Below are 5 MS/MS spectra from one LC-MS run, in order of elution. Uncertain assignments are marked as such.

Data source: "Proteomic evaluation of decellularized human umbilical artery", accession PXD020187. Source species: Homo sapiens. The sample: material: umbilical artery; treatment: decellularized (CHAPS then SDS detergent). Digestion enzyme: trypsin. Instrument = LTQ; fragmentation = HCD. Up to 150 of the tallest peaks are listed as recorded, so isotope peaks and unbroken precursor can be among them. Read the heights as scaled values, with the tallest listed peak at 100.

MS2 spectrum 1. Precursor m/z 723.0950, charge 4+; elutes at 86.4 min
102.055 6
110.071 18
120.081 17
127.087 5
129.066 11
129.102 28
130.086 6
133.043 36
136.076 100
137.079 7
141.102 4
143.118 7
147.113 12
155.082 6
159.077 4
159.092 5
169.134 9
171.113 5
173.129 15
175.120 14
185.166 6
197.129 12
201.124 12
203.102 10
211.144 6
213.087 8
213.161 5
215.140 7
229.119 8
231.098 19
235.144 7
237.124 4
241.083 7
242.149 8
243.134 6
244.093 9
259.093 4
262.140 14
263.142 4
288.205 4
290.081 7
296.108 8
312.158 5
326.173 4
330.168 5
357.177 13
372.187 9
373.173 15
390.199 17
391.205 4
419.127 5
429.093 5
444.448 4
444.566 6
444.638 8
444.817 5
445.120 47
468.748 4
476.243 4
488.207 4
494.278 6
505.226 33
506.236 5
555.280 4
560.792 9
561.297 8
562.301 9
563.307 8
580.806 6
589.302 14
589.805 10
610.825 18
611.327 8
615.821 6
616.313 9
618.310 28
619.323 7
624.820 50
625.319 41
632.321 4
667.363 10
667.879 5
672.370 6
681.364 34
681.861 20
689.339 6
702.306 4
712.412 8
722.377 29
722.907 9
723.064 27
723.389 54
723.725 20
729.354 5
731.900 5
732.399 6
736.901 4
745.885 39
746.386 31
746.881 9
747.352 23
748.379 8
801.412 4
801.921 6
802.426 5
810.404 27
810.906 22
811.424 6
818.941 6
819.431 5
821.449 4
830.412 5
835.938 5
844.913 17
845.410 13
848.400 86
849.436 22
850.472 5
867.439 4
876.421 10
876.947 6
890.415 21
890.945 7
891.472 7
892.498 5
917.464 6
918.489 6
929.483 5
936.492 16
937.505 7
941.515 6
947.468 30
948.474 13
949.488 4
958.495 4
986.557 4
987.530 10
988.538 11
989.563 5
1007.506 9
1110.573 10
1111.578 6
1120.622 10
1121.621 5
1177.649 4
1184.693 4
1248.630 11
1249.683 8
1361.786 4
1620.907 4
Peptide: GAIDAK[Carbamidomethyl]VHSPSGALEEC[Carbamidomethyl]YVTEIDQDK
Certainty: 65%
Other candidates: -
Precursor neutral mass: 2888.351 Da
Annotation: 136.076 imm. Y, 848.400 y7, 624.820 b13²⁺, 625.319 b13²⁺ iso1, 745.885 b15²⁺, 133.043 imm. C(cam), 681.364 b14²⁺, 505.226 y4, 746.386 b15²⁺ iso1, 947.468 y8, 618.310 y5, 129.102 y1-H2O, 810.404 b16²⁺, 747.352 y6, 810.906 b16²⁺ iso1, 890.415 b17²⁺, 681.861 b14²⁺ iso1, 231.098 internal TE, 110.071 imm. H, 390.199 y3, 936.492 b9, 173.129 internal VT-CO, 373.173 y3-NH3, 589.302 b12²⁺, 262.140 y2, 948.474 y8 iso1, 357.177 b4, 147.113 y1, 201.124 internal VT, 129.066 b2, 1248.630 b13, 203.102 internal TE-CO, 589.805 b12²⁺ iso1, 746.881 b15²⁺ iso2, 372.187 y3-H2O, 616.313 b13-NH3²⁺, 244.093 internal DQ, 560.792 b11²⁺, 242.149 b3, 213.087 internal TE-H2O, 229.119 internal ID, 561.297 b11²⁺ iso1, 619.323 y5 iso1, 290.081 internal EC[Carbamidomethyl], 241.083 internal EE-H2O, 137.079 imm. Y iso1, 235.144 internal YV-CO, 215.140 internal LE-CO, 937.505 b9 iso1, 615.821 b13-H2O²⁺, 243.134 internal LE, 130.086 y1-NH3, 918.489 b9-H2O, 102.055 imm. E, 419.127 internal EEC[Carbamidomethyl], 506.236 y4 iso1, 312.158 internal VTE-H2O, 330.168 internal VTE, 949.488 y8 iso2, 391.205 y3 iso1, 555.280 internal PSGALE, 468.748 b9²⁺, 259.093 internal EE, 263.142 internal YV

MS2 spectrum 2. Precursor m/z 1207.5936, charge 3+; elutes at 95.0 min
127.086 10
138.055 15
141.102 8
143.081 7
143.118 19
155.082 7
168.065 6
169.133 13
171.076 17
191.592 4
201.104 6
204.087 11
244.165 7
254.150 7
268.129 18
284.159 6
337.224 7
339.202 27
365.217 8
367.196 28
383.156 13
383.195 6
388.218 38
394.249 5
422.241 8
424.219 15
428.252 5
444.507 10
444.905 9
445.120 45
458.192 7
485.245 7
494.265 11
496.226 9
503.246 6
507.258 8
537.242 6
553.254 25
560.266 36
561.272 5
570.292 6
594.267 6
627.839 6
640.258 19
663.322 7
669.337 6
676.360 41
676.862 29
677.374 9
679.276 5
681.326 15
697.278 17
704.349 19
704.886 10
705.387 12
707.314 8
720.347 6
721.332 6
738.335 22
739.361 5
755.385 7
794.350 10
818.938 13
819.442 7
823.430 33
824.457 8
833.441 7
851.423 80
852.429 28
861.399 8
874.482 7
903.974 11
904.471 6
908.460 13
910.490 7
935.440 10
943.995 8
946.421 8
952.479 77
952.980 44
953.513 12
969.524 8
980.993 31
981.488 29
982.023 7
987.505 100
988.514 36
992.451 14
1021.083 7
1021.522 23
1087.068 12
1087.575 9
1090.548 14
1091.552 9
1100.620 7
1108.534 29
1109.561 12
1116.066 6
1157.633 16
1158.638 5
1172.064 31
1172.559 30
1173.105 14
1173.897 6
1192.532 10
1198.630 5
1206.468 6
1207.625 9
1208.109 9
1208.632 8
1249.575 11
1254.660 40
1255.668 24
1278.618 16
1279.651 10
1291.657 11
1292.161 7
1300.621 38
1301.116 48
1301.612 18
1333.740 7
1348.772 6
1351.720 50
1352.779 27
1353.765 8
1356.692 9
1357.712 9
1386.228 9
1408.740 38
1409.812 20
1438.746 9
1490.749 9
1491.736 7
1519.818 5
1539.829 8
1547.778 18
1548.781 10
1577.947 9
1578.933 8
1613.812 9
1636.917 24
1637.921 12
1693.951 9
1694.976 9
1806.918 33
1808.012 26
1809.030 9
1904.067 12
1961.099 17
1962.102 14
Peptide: not identified
Precursor neutral mass: 3619.759 Da

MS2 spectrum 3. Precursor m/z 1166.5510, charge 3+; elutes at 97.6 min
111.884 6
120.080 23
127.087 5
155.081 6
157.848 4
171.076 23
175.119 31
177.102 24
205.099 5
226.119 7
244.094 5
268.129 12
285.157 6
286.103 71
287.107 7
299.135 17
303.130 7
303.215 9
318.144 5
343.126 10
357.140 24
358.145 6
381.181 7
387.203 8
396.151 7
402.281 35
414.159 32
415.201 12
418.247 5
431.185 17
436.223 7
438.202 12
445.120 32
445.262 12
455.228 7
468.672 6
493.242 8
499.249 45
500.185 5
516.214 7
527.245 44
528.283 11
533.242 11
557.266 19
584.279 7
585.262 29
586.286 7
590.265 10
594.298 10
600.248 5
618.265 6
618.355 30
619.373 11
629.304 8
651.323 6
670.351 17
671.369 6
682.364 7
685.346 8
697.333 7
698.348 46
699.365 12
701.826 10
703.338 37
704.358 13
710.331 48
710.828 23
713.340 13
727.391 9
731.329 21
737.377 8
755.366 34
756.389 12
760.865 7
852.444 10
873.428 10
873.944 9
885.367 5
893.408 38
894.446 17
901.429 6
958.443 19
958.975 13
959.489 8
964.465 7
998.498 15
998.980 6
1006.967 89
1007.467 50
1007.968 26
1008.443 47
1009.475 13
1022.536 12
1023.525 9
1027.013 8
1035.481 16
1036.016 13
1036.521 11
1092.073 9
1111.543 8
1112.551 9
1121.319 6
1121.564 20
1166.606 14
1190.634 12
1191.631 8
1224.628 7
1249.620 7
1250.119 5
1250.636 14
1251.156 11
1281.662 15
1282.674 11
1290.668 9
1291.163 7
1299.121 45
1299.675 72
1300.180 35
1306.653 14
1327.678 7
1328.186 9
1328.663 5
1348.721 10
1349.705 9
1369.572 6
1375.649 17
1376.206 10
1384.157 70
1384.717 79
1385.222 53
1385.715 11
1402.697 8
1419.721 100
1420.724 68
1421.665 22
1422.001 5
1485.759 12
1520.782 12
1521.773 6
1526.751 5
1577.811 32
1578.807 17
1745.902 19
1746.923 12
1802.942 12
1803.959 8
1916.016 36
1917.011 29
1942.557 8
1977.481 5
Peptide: GFP[Oxidation]GDAGLP[Oxidation]GPP[Oxidation]GFLGPP[Oxidation]GPAGTP[Oxidation]GQIDC[Carbamidomethyl]DTDVKR
Certainty: 70%
Other candidates: -
Precursor neutral mass: 3496.631 Da
Annotation: 1006.967 y19²⁺, 286.103 internal P[Oxidation]GD, 1384.157 y27²⁺, 1007.467 y19²⁺ iso1, 710.331 y12²⁺, 1008.443 y8, 1299.121 y25²⁺, 527.245 internal P[Oxidation]GQID, 893.408 y7, 703.338 a8, 402.281 y3, 414.159 internal P[Oxidation]GDAG, 175.119 y1, 618.355 y5, 585.262 internal P[Oxidation]GPP[Oxidation]GF, 1007.968 y19²⁺ iso2, 177.102 a2, 357.140 internal P[Oxidation]GDA, 710.828 y12²⁺ iso1, 120.080 imm. F, 731.329 b8, 1121.564 y9, 958.443 y18²⁺, 1375.649 y27-NH3²⁺, 299.135 internal P[Oxidation]GQ, 431.185 internal DTDV, 1035.481 y20²⁺, 1250.636 y24²⁺, 713.340 b8-H2O, 438.202 y7-H2O²⁺, 415.201 internal PP[Oxidation]GF, 268.129 internal P[Oxidation]GP, 528.283 internal PP[Oxidation]GFL, 1251.156 y24²⁺ iso1, 701.826 y12-NH3²⁺, 873.428 y16²⁺, 590.265 a7, 303.215 y2, 1112.551 b12 iso1, 873.944 y16²⁺ iso1, 493.242 internal PP[Oxidation]GPAG, 1111.543 b12, 436.223 internal PP[Oxidation]GPA, 381.181 internal P[Oxidation]GPP[Oxidation], 287.107 internal P[Oxidation]GD iso1, 1249.620 y10, 760.865 y13²⁺, 226.119 internal GPA, 618.265 b7, 358.145 internal P[Oxidation]GDA iso1, 901.429 b10, 318.144 b3, 244.094 internal GDA, 600.248 b7-H2O, 205.099 b2

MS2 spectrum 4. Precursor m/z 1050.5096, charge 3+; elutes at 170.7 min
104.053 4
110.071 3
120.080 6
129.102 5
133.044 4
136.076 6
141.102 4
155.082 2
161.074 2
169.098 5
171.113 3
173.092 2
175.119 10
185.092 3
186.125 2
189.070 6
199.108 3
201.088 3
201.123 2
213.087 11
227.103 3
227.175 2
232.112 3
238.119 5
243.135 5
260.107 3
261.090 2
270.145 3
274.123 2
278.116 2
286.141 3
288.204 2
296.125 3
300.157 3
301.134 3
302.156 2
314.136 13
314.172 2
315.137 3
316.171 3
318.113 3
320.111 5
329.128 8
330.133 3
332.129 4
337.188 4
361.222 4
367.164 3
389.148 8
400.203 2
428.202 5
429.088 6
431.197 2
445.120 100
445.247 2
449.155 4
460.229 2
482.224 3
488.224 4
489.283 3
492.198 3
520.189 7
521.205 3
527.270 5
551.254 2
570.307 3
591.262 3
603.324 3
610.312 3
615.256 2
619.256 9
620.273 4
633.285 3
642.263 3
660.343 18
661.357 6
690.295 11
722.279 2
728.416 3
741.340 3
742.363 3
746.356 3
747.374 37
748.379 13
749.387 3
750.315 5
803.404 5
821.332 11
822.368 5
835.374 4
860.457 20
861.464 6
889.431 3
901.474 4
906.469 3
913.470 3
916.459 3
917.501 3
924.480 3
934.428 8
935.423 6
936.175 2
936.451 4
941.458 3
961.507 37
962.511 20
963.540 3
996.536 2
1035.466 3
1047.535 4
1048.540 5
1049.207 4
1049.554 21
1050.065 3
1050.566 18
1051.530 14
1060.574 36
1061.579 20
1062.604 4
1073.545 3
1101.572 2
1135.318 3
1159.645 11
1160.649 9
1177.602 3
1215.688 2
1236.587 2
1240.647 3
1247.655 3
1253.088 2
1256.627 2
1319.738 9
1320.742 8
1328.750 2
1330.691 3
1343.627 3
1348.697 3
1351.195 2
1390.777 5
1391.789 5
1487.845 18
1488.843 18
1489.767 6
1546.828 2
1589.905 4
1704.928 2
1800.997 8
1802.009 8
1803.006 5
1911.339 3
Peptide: MGMEAVMALLEATPDTPAC[Carbamidomethyl]VVTLSGNQSVR at M+1
Certainty: 80%
Other candidates: -
Precursor neutral mass: 3148.507 Da (M+1 peak)
Annotation: 961.507 y9, 747.374 y7, 1060.574 y10, 860.457 y8, 1061.579 y10 iso1, 962.511 y9 iso1, 660.343 y6, 748.379 y7 iso1, 314.136 internal TPD, 1159.645 y11, 821.332 b8, 175.119 y1, 619.256 b6, 1160.649 y11 iso1, 329.128 internal PAC[Carbamidomethyl], 934.428 b9, 389.148 internal GMEA, 520.189 b5, 861.464 y8 iso1, 189.070 b2, 935.423 b9 iso1, 661.357 y6 iso1, 320.111 b3, 527.270 internal PAC[Carbamidomethyl]VV, 428.202 internal PAC[Carbamidomethyl]V, 750.315 b7, 332.129 internal MEA, 133.044 imm. C(cam), 449.155 b4, 104.053 imm. M, 361.222 y3, 591.262 a6, 603.324 y5, 316.171 internal MAL, 296.125 internal TPD-H2O, 318.113 internal GME, 330.133 internal PAC[Carbamidomethyl] iso1, 749.387 y7 iso2, 270.145 internal ATP, 489.283 y4, 315.137 internal TPD iso1, 492.198 a5, 300.157 internal EAV, 642.263 internal PDTPAC[Carbamidomethyl], 482.224 internal PDTPA, 302.156 internal AVM, 431.197 internal MEAV, 1256.627 y24-H2O²⁺, 460.229 internal C[Carbamidomethyl]VVT, 161.074 a2, 314.172 internal LEA

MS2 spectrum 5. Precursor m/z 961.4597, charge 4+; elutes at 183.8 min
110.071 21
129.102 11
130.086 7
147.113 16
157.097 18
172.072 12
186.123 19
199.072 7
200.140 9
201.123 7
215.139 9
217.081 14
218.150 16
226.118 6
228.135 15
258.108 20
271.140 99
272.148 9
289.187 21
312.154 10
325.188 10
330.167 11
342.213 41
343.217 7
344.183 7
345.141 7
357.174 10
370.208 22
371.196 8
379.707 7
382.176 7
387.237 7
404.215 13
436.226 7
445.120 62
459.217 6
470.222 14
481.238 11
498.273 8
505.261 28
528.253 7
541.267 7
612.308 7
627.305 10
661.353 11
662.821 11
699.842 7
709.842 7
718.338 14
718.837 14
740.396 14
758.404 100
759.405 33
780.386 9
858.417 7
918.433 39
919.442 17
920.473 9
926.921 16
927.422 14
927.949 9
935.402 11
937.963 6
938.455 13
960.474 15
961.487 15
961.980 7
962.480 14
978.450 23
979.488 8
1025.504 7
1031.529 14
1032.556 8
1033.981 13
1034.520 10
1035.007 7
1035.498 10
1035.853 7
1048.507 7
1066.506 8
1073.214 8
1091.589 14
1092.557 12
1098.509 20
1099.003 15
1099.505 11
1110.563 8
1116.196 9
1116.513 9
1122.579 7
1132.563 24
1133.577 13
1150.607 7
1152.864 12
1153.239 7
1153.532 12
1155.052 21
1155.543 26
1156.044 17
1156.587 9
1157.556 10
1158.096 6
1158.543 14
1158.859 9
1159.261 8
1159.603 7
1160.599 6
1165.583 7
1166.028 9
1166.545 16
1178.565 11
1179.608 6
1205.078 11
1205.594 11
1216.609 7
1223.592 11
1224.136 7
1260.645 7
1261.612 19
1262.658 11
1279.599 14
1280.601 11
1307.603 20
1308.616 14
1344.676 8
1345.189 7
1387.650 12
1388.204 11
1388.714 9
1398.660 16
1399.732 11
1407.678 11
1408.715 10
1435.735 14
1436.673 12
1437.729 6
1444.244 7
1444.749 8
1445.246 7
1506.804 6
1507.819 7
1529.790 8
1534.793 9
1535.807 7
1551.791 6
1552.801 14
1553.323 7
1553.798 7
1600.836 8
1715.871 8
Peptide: VGNVQELSELSEQVLETLHDAMHETLC[Carbamidomethyl]PGVTDAAK plus a sodium ion in place of a proton (+21.982 Da), site not determined
Certainty: 90%
Other candidates: -
Precursor neutral mass: 3841.810 Da
Annotation: 758.404 y8, 271.140 b3, 342.213 a4, 918.433 y9, 759.405 y8 iso1, 505.261 y5, 1155.543 y21²⁺ iso1, 1132.563 y11, 978.450 b9, 370.208 b4, 1155.052 y21²⁺, 289.187 y3, 110.071 imm. H, 1307.603 b12, 258.108 internal QE, 1098.509 y20²⁺, 1261.612 y12, 157.097 b2, 919.442 y9 iso1, 1156.044 y21²⁺ iso2, 926.921 y17²⁺, 1398.660 y13, 218.150 y2, 147.113 y1, 1099.003 y20²⁺ iso1, 228.135 internal VQ, 1279.599 a12, 1158.543 y31³⁺, 740.396 b7, 927.422 y17²⁺ iso1, 1031.529 y10, 470.222 internal PGVTD, 217.081 internal SE, 1308.616 b12 iso1, 1133.577 y11 iso1, 1033.981 y19²⁺, 404.215 y4, 172.072 internal GN, 481.238 b5-NH3, 661.353 y7, 1099.505 y20²⁺ iso2, 1280.601 a12 iso1, 1178.565 b11, 129.102 a2, 330.167 internal ELS, 357.174 internal VQE, 627.305 b6, 1157.556 b21²⁺, 312.154 internal ELS-H2O, 215.139 internal TL, 1158.859 y31³⁺ iso1, 272.148 b3 iso1, 200.140 y2-H2O, 498.273 b5, 371.196 y8-NH3²⁺, 130.086 y1-NH3, 699.842 y13²⁺, 201.123 y2-NH3, 343.217 a4 iso1, 199.072 internal SE-H2O, 345.141 internal SEQ, 541.267 internal PGVTDA, 344.183 internal LET, 379.707 y8²⁺